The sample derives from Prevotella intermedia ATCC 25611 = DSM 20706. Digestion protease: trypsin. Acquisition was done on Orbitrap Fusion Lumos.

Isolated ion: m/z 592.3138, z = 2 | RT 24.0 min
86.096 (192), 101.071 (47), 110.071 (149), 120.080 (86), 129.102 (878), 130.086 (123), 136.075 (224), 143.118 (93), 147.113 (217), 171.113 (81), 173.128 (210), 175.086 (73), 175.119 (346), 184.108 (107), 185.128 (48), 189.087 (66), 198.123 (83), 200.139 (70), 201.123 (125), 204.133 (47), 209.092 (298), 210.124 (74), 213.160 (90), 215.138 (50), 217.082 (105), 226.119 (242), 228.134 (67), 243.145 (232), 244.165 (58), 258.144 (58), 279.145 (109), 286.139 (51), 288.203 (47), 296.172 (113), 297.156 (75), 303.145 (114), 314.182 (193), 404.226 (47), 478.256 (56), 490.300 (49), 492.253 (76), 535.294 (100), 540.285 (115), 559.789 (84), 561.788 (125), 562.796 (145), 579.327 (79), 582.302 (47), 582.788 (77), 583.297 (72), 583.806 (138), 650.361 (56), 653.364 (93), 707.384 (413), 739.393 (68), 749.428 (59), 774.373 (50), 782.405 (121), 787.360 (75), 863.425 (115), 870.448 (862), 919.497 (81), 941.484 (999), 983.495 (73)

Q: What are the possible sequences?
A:
* NKAYGAYQLR: 99%

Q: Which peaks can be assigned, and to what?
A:
86.096  Imm-L/I
101.071  Imm-Q
136.075  Imm-Y
175.119  y1
200.139  int. KA
226.119  b2-17
243.145  b2
288.203  y2
296.172  b3-18
297.156  b3-17
314.182  b3
535.294  y9^2
579.327  y4
583.806  prec-17^2
650.361  y5
707.384  y6
870.448  y7
941.484  y8